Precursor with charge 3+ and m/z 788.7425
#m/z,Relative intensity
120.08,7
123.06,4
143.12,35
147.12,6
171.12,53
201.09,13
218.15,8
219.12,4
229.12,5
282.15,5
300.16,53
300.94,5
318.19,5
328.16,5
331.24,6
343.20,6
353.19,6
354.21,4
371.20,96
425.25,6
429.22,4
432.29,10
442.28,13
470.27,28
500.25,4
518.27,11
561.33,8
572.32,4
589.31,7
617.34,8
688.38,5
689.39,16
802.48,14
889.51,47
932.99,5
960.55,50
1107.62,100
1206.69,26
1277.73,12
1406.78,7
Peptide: GDLDVATIGFLAHVDTATDFTGK (low)
Precursor neutral mass: 2363.206 Da
Peak identities: 147.12 y1 | 932.99 y18(2+) | 120.08 imm. F

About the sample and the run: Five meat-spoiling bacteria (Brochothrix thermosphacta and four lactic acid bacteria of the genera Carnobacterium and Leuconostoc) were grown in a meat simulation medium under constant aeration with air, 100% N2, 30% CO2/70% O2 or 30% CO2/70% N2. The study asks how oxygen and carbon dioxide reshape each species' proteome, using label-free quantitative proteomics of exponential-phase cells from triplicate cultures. Conditions of this sample: material: bacterial cells; medium: meat simulation medium; time: exponential growth phase. Proteolysis: trypsin. Setup: Q Exactive HF-X, HCD.